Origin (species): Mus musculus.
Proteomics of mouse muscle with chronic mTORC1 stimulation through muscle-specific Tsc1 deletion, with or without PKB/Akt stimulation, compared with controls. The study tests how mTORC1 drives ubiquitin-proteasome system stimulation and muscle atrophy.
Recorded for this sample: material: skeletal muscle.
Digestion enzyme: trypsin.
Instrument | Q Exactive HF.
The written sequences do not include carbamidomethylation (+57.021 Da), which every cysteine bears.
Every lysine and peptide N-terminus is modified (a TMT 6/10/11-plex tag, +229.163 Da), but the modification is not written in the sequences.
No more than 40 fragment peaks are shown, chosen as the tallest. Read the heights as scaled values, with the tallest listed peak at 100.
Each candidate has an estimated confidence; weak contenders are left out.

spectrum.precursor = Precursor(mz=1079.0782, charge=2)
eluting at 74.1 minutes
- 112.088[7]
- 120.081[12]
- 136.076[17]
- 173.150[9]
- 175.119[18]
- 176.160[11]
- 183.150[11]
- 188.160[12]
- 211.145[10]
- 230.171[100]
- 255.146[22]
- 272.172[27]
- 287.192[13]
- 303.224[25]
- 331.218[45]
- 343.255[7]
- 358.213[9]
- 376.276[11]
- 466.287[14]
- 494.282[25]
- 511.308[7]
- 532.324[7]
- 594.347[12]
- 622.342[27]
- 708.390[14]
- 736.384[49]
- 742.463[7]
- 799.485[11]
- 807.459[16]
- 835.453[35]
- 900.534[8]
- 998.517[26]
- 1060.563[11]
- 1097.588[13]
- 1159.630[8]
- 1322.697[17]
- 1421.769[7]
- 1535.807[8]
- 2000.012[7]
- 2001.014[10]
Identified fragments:
ion	m/z
imm R-NH3	112.09
imm F	120.08
imm Y	136.08
y1	175.12
internal PL-CO	183.15
internal PL	211.15
tag ion	230.17
y2-NH3	255.15
y2	272.17
a1	303.22
b1	331.22
internal PLF	358.21
a2	466.29
b2	494.28
y4	532.32
a3	594.35
b3	622.34
a4	708.39
b4	736.38
y6	742.46
y7	799.49
a5	807.46
b5	835.45
y8	900.53
b6	998.52
y9	1060.56
b7	1097.59
y10	1159.63
y11	1322.70
y12	1421.77
y13	1535.81
Peptide: TYQNVYVCTGPLFLPR
Probability correct: 0.99
Modifications: only the fixed ones; Molecular formula: C97[13C]4H154N23[15N]O26S; Calculated mass: 2156.1291 Da; Mass error: +5.9 ppm; Intensity explained: 88%; Protein match: Endonuclease G, mitochondrial (Endog, O08600); Residues: 186-201; Measured neutral mass: 2156.142 Da